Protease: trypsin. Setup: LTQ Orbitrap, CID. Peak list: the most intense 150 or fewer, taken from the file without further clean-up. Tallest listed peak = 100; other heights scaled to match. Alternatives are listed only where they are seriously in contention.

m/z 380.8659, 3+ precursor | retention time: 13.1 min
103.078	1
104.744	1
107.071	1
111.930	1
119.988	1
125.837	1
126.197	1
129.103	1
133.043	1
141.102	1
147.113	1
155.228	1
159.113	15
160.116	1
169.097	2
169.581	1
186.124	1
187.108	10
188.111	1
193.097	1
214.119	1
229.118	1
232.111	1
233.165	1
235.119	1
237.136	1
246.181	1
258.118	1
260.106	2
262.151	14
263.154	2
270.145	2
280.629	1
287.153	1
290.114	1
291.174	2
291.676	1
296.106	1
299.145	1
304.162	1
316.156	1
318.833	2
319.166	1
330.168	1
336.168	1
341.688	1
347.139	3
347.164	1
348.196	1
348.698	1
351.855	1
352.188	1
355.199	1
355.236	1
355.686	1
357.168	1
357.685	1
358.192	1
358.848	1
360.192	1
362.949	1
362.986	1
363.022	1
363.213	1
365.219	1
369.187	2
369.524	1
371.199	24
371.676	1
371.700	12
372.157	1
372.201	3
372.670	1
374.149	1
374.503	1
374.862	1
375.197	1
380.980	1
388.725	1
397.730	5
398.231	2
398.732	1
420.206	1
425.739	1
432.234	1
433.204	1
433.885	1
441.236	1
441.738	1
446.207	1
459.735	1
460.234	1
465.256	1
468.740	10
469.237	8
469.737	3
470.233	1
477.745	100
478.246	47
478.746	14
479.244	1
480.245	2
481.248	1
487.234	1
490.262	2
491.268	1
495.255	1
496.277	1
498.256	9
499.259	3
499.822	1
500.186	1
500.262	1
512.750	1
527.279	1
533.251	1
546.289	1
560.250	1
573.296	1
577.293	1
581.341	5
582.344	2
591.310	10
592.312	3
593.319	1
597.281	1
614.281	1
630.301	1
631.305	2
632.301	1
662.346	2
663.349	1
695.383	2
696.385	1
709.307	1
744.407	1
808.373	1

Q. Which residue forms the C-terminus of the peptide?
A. Lysine, symbol K.

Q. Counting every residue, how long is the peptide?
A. It has 10 residues.

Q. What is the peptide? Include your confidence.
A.
#1 SVC[Carbamidomethyl]VNPTHVK (confidence 0.99)

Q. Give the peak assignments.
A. 129.103: y1-18, 133.043: immonium C(cam), 147.113: y1, 159.113: a2, 160.116: a2 13C, 169.097: b2-18, 186.124: int VN-28, 187.108: b2, 188.111: b2 13C, 214.119: int VN, 232.111: int VC[Carbamidomethyl]-28, 237.136: int HV, 246.181: y2, 260.106: int VC[Carbamidomethyl], 291.174: y5^2, 291.676: y5^2 13C, 318.833: y8^3, 319.166: y8^3 13C, 336.168: int PTH, 347.139: b3, 348.196: y6^2, 348.698: y6^2 13C, 351.855: y9^3, 352.188: y9^3 13C, 374.149: int C[Carbamidomethyl]VN, 374.862: parent-18^3, 375.197: parent-18^3 13C, 388.725: y7-18^2, 397.730: y7^2, 398.231: y7^2 13C, 398.732: y7^2 13C2, 446.207: b4, 468.740: y8-18^2, 477.745: y8^2, 478.246: y8^2 13C, 478.746: y8^2 13C2, 479.244: y8^2 13C3, 527.279: y9^2, 560.250: b5, 581.341: y5, 582.344: y5 13C, 695.383: y6, 696.385: y6 13C